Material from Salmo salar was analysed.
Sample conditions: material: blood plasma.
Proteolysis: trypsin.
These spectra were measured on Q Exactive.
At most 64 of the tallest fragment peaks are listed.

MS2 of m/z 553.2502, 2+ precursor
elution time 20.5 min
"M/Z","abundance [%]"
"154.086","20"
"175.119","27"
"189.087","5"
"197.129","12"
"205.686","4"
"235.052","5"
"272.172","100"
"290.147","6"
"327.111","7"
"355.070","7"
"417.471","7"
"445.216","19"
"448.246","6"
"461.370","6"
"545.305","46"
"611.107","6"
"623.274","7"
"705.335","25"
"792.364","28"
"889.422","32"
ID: TDPSC[Carbamidomethyl]PVSSR [0.99]
PTMs: carbamidomethylation on C5; Theoretical neutral mass: 1104.4870 Da; Intensity explained: 53%; Order not fixed by the main ion series: T1-D2, V7-S9
Marked peaks: y1 (175.119); a2 (189.087); int. PV (197.129); y8^2+ (445.216); y4 (448.246); y5 (545.305); y6 (705.335); y7 (792.364); y8 (889.422)